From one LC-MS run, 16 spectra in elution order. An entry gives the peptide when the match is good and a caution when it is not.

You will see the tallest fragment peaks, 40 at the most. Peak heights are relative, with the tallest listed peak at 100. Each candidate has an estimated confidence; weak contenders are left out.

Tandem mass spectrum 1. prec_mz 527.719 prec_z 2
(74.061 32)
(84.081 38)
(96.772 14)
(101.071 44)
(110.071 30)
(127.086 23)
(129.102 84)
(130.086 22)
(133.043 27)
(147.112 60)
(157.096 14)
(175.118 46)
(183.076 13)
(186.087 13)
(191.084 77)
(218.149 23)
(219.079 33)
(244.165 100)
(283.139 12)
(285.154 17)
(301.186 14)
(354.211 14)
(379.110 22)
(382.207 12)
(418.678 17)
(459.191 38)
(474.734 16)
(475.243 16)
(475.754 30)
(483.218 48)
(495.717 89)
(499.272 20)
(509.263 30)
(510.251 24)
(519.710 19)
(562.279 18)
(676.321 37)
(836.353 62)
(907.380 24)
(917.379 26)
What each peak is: y1 147.112 | y2 218.149 | y4 475.243 | y5 562.279 | y6 676.321 | y7 836.353 | y7 2+ 418.678 | y8 907.380 | b2 219.079 | b3 379.110 | y1-H2O 129.102 | y1-NH3 130.086 | a2 191.084 | p-CH4SO 2+ 495.717 | immonium K-NH3 84.081 | immonium Q 101.071 | immonium C(cam) 133.043
Plausible peptides: {"M[Oxidation]AC[Carbamidomethyl]NSEQAK": "99%"}
Chemical formula: C39H67N13O17S2
Theoretical neutral mass: 1053.4219 Da
Explained intensity: 53%

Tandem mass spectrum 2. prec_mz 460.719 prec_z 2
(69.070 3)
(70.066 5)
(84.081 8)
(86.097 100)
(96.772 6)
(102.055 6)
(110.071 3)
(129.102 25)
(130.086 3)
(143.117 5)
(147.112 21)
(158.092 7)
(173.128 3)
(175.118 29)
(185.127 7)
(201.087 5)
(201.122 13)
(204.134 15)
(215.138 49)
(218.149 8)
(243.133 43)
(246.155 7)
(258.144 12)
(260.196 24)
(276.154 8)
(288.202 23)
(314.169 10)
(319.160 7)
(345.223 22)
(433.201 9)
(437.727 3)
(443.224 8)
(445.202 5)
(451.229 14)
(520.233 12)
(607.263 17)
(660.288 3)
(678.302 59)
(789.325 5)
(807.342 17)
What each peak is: y1 147.112 | y2 204.134 | y3 319.160 | y5 433.201 | y6 520.233 | y7 607.263 | y8 678.302 | y9 807.342 | b2 243.133 | b3 314.169 | y1-H2O 129.102 | y1-NH3 130.086 | y8-H2O 660.288 | a2 215.138 | int(EA) 201.087 | immonium K-NH3 84.081 | immonium L/I 86.097 | immonium E 102.055
Plausible peptides: {"IEASSGGDGK": "99%"}
Chemical formula: C36H61N11O17
Theoretical neutral mass: 919.4247 Da
Explained intensity: 65%

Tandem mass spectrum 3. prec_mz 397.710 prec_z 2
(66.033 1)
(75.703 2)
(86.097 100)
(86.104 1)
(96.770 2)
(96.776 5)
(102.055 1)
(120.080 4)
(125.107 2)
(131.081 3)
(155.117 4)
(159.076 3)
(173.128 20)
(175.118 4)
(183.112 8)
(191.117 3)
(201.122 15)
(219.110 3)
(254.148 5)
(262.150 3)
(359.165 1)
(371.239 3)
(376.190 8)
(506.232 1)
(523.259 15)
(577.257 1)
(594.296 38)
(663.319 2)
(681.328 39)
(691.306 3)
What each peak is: y1 175.118 | y2 262.150 | y3 376.190 | y4 523.259 | y5 594.296 | y6 681.328 | b2 201.122 | y3-NH3 359.165 | y4-NH3 506.232 | y6-H2O 663.319 | b2-H2O 183.112 | b3-H2O 254.148 | a2 173.128 | int(SA-CO) 131.081 | int(SA) 159.076 | int(AF-CO) 191.117 | int(AF) 219.110 | immonium L/I 86.097 | immonium F 120.080
Plausible peptides: {"LSAFNSR": "80%", "ISAFNSR": "15%"}
These differ only by I and L, which have the same mass.

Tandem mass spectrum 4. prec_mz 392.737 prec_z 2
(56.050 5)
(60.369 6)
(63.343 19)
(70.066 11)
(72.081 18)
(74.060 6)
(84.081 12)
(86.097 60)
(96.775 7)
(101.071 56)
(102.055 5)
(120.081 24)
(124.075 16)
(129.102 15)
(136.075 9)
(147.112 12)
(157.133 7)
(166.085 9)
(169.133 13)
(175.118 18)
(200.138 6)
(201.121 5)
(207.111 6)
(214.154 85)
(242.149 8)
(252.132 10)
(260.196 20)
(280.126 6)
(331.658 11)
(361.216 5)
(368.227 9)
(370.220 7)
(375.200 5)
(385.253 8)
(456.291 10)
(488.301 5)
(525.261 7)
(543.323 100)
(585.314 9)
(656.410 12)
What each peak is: y1 175.118 | y3 385.253 | y4 456.291 | y5 543.323 | y6 656.410 | b2 242.149 | y3-NH3 368.227 | a1 101.071 | a2 214.154 | int(LS) 201.121 | immonium P 70.066 | immonium L/I 86.097
Plausible peptides: {"QLSAPLR": "98%"}
Chemical formula: C34H61N11O10
Theoretical neutral mass: 783.4603 Da
Explained intensity: 58%

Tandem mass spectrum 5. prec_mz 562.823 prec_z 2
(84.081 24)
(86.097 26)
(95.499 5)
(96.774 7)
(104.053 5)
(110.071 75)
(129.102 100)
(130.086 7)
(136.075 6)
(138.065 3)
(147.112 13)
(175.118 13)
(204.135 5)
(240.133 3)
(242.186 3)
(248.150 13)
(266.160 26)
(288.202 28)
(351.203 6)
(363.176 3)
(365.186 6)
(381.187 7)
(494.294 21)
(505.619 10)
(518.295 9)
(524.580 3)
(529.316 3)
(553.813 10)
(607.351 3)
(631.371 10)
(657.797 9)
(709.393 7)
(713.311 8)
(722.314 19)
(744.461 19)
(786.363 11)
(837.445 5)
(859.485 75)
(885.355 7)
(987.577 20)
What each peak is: y1 175.118 | y2 288.202 | y4 518.295 | y5 631.371 | y6 744.461 | y7 859.485 | y8 987.577 | y8 2+ 494.294 | b2 266.160 | b3 381.187 | b5 607.351 | b7 837.445 | b2-H2O 248.150 | b3-H2O 363.176 | p-H2O 2+ 553.813 | immonium K-NH3 84.081 | immonium L/I 86.097 | immonium H 110.071
Plausible peptides: {"HKDLITEIR": "99%"}
Chemical formula: C49H85N15O15
Theoretical neutral mass: 1123.6350 Da
Explained intensity: 61%

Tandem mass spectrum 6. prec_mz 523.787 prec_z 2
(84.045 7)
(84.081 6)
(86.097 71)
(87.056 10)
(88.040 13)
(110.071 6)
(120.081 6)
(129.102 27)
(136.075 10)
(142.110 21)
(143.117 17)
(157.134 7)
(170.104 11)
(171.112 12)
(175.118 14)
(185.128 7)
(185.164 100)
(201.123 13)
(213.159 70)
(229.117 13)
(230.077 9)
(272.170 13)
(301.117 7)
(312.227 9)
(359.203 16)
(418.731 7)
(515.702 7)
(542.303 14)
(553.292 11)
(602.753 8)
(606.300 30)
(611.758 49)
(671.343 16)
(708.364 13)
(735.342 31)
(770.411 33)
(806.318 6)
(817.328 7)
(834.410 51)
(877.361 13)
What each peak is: y1 175.118 | y5 606.300 | y6 735.342 | y7 834.410 | b2 213.159 | b3 312.227 | y5-CH4SO 542.303 | y6-CH4SO 671.343 | y7-CH4SO 770.411 | a2 185.164 | int(GL-CO) 143.117 | int(GL) 171.112 | int(VE-CO) 201.123 | int(VE) 229.117 | immonium E-H2O 84.045 | immonium L/I 86.097 | immonium N 87.056
Plausible peptides: {"VIVEGLNM[Oxidation]R": "99%"}
Chemical formula: C44H79N13O14S
Theoretical neutral mass: 1045.5590 Da
Explained intensity: 64%

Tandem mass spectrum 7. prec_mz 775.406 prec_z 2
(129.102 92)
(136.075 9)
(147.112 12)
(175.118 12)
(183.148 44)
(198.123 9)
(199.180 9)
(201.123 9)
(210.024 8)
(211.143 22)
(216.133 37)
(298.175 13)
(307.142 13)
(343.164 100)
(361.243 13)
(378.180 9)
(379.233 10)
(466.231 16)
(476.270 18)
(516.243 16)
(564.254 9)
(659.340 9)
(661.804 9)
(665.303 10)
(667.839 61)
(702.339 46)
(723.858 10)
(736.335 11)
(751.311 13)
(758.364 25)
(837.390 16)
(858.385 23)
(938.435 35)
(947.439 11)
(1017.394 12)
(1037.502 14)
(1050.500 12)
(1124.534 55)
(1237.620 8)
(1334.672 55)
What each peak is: y1 147.112 | y2 307.142 | y3 378.180 | y4 564.254 | y5 665.303 | y6 736.335 | y7 837.390 | y8 938.435 | y9 1037.502 | y10 1124.534 | y11 1237.620 | y12 1334.672 | y12 2+ 667.839 | b2 216.133 | y1-H2O 129.102 | b2-H2O 198.123 | int(PIS) 298.175
Plausible peptides: {"SKPISVTTATWAC[Carbamidomethyl]K": "99%"}
Chemical formula: C68H112N18O21S
Theoretical neutral mass: 1548.7970 Da
Explained intensity: 50%

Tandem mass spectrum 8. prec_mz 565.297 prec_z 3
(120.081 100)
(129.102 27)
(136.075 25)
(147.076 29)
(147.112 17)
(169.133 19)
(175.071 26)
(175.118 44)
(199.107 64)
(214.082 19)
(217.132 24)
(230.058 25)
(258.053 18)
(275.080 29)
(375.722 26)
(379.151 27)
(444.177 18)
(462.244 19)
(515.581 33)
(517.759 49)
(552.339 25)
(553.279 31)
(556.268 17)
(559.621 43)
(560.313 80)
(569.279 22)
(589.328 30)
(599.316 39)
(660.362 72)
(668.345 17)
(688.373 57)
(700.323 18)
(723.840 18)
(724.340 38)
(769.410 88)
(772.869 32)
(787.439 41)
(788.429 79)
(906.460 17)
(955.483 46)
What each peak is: y1 175.118 | y5 589.328 | y8 955.483 | b5 668.345 | b9 2+ 553.279 | p-NH3 3+ 559.621
Plausible peptides: {"RWPDLAQHTLEATR": "90%"}
Chemical formula: C74H116N24O22
Theoretical neutral mass: 1692.8696 Da
Explained intensity: 15%

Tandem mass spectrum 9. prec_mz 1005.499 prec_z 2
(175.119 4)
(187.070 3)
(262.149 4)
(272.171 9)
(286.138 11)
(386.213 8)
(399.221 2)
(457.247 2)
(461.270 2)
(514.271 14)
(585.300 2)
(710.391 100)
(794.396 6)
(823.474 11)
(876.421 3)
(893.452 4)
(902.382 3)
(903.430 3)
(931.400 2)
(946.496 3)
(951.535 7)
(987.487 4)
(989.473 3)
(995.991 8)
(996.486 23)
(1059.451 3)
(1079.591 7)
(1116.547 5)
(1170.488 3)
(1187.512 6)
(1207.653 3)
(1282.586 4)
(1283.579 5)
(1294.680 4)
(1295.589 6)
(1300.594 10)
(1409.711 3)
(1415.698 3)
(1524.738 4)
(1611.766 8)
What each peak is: y1 175.119 | y2 272.171 | y3 386.213 | y4 457.247 | y5 514.271 | y7 710.391 | y8 823.474 | y9 951.535 | y10 1079.591 | y11 1207.653 | y12 1294.680 | y13 1409.711 | y14 1524.738 | y15 1611.766 | b2 187.070 | b3 286.138 | b4 399.221 | b9 931.400 | b10 1059.451 | b11 1187.512 | b12 1300.594 | b11-NH3 1170.488 | b12-H2O 1282.586 | b12-NH3 1283.579 | p-H2O 2+ 996.486
Plausible peptides: {"GEVLSDDSQQQIPVGANPR": "99%"}
Chemical formula: C83H136N26O32
Theoretical neutral mass: 2008.9814 Da
Explained intensity: 81%

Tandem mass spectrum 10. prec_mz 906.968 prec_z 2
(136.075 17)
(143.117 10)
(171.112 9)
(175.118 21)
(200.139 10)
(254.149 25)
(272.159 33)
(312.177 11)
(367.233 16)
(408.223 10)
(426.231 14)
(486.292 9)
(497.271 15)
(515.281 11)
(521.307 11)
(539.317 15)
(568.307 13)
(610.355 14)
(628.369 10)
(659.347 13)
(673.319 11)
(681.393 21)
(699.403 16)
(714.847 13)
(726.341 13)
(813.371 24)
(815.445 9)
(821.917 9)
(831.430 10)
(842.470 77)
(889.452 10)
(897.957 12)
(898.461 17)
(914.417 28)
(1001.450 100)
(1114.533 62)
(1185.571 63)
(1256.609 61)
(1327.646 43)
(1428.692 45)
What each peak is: y1 175.118 | y2 312.177 | y5 726.341 | y6 813.371 | y7 914.417 | y8 1001.450 | y9 1114.533 | y10 1185.571 | y11 1256.609 | y12 1327.646 | y13 1428.692 | y13 2+ 714.847 | y15 2+ 821.917 | b2 171.112 | b3 272.159 | b5 486.292 | b7 628.369 | b8 699.403 | b3-H2O 254.149 | b4-H2O 367.233 | b6-H2O 539.317 | b7-H2O 610.355 | b8-H2O 681.393 | a2 143.117 | p-H2O 2+ 897.957 | p-NH3 2+ 898.461
Plausible peptides: {"GITITAAAISTSWNNHR": "99%"}
Chemical formula: C78H125N25O25
Theoretical neutral mass: 1811.9278 Da
Explained intensity: 75%

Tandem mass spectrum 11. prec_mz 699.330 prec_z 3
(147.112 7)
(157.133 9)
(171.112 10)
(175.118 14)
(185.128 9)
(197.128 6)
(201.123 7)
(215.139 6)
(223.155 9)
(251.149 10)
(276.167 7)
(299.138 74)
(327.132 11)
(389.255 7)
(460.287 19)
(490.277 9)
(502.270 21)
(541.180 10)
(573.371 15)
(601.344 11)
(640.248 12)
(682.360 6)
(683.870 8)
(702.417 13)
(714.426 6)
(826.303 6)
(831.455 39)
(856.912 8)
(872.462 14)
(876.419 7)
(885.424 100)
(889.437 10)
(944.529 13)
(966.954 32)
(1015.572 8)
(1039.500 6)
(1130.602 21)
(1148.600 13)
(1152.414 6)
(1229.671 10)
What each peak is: y1 175.118 | y2 276.167 | y3 389.255 | y4 460.287 | y5 573.371 | y6 702.417 | y7 831.455 | y8 944.529 | y9 1015.572 | y10 1130.602 | y11 1229.671 | y12 2+ 683.870 | y15 2+ 856.912 | y16 2+ 885.424 | y17 2+ 966.954 | b2 327.132 | y16-H2O 2+ 876.419 | a2 299.138 | int(AI-CO) 157.133 | int(AI) 185.128 | int(IT-H2O) 197.128 | int(IT) 215.139
Plausible peptides: {"YYGGC[Carbamidomethyl]EHVDAIEELAITR": "99%"}
Chemical formula: C91H138N24O31S
Theoretical neutral mass: 2094.9681 Da
Explained intensity: 71%

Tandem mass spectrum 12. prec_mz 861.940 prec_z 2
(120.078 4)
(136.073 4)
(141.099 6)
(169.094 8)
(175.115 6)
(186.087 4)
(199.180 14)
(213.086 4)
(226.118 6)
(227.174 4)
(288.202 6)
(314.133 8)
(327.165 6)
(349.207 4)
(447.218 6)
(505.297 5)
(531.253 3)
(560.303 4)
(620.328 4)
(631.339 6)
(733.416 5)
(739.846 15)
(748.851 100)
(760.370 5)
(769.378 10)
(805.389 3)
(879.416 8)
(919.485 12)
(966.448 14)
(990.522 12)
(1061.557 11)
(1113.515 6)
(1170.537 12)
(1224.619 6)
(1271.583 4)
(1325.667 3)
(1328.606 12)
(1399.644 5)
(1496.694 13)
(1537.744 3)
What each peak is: y2 288.202 | y7 879.416 | y8 966.448 | y9 1113.515 | y10 1170.537 | y11 1271.583 | y12 1328.606 | y13 1399.644 | y14 1496.694 | y14 2+ 748.851 | y15 2+ 805.389 | b2 227.174 | y14-H2O 2+ 739.846 | a2 199.180 | int(PAG) 226.118 | int(PAGT) 327.165 | int(PAGTGF) 531.253 | immonium F 120.078
Plausible peptides: {"LIPAGTGFSGFEEELR": "99%"}
Chemical formula: C78H119N19O25
Theoretical neutral mass: 1721.8625 Da
Explained intensity: 63%

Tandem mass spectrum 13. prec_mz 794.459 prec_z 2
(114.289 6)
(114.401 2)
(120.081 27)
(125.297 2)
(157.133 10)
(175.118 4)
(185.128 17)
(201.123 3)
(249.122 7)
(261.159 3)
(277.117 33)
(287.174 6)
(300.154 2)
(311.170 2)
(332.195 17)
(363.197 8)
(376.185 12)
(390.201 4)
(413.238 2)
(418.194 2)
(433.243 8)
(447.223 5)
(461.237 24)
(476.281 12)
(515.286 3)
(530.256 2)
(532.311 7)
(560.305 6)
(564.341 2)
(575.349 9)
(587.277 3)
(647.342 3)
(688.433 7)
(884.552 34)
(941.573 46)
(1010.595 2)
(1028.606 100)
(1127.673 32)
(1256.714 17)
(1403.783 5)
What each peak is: y1 175.118 | y3 363.197 | y4 476.281 | y5 575.349 | y6 688.433 | y8 884.552 | y9 941.573 | y10 1028.606 | y11 1127.673 | y11 2+ 564.341 | y12 1256.714 | y13 1403.783 | b2 185.128 | b3 332.195 | b4 461.237 | b5 560.305 | b6 647.342 | y10-H2O 1010.595 | a2 157.133 | a4 433.243 | a5 532.311 | int(LS) 201.123 | int(FE-CO) 249.122 | int(LF) 261.159 | int(FE) 277.117 | int(FEV) 376.185 | int(LFE) 390.201 | immonium F 120.081
Plausible peptides: {"ALFEVSGPVLVLSTR": "99%"}
Chemical formula: C73H122N18O21
Theoretical neutral mass: 1586.9032 Da
Explained intensity: 92%

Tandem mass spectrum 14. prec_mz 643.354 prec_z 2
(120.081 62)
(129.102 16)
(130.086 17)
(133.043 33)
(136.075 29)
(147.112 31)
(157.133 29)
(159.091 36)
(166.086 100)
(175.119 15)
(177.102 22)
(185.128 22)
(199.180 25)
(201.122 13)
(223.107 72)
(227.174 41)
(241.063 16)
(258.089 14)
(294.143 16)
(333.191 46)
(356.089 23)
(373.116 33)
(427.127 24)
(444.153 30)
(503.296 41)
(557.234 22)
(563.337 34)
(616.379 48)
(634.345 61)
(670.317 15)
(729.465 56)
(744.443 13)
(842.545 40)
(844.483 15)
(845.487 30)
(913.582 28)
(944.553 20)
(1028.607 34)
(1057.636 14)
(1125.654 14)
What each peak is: y1 147.112 | y2 333.191 | y4 503.296 | y5 616.379 | y6 729.465 | y7 842.545 | y8 913.582 | y9 1028.607 | y10 1125.654 | y10 2+ 563.337 | b2 258.089 | b3 373.116 | b4 444.153 | b5 557.234 | b6 670.317 | y1-H2O 129.102 | y1-NH3 130.086 | a1 133.043 | p-H2O 2+ 634.345 | int(AL-CO) 157.133 | int(AL) 185.128 | int(LI-CO) 199.180 | int(LI) 227.174 | immonium W 159.091
Plausible peptides: {"C[Carbamidomethyl]PDALIIGLWK": "99%"}
Chemical formula: C60H96N14O15S
Theoretical neutral mass: 1284.6900 Da
Explained intensity: 61%

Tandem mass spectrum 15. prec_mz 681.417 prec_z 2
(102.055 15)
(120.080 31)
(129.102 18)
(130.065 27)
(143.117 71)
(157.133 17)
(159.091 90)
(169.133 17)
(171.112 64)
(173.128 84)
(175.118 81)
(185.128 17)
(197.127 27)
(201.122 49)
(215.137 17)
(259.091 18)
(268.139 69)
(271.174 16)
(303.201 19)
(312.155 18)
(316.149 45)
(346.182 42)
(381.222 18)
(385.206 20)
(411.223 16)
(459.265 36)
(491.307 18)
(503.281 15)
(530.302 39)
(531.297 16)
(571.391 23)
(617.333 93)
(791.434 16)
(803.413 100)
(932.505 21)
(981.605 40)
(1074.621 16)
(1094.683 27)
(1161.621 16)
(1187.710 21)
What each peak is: y1 175.118 | y5 571.391 | y9 981.605 | y9 2+ 491.307 | y10 1094.683 | b2 268.139 | b3 381.222 | b7 791.434 | b10 1074.621 | b11 1187.710 | y2-NH3 271.174 | b5-H2O 531.297 | int(ALEA) 385.206 | int(PALE) 411.223 | immonium E 102.055
Plausible peptides: {"[Gln->pyro-Glu]-QRLPALEAVLLR": "90%"}
Chemical formula: C62H108N18O16
Theoretical neutral mass: 1360.8191 Da
Explained intensity: 29%

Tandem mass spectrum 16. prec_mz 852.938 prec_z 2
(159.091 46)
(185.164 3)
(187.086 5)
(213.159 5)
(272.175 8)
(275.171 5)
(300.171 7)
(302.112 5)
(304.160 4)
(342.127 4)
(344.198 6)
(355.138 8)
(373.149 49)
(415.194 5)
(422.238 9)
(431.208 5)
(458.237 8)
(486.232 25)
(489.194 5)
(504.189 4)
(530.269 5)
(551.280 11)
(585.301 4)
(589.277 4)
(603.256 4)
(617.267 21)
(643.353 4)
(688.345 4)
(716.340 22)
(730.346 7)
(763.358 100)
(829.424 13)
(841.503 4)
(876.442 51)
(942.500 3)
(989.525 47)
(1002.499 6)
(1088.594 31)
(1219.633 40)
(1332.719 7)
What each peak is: y2 275.171 | y3 422.238 | y4 551.280 | y6 763.358 | y7 876.442 | y8 989.525 | y9 1088.594 | y10 1219.633 | y11 1332.719 | b3 373.149 | b4 486.232 | b5 617.267 | b6 716.340 | b7 829.424 | b8 942.500 | b3-H2O 355.138 | a4 458.237 | a5 589.277 | a6 688.345 | int(VL-CO) 185.164 | int(VL) 213.159 | int(WI-CO) 272.175 | int(WI) 300.171 | int(DW) 302.112 | int(PDE) 342.127 | int(IMV) 344.198 | int(DWI) 415.194 | int(WIM) 431.208 | int(PDEF) 489.194 | immonium W 159.091
Plausible peptides: {"ADWIMVLLPDEFQK": "99%"}
Chemical formula: C80H121N17O22S
Theoretical neutral mass: 1703.8593 Da
Explained intensity: 92%

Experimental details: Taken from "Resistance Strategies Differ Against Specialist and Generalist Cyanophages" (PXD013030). Conditions of this sample: organism: Synechococcus; treatment: cyanophage infection. Digestion was done with trypsin. Instrument used: Q Exactive. Fragmentation used: HCD.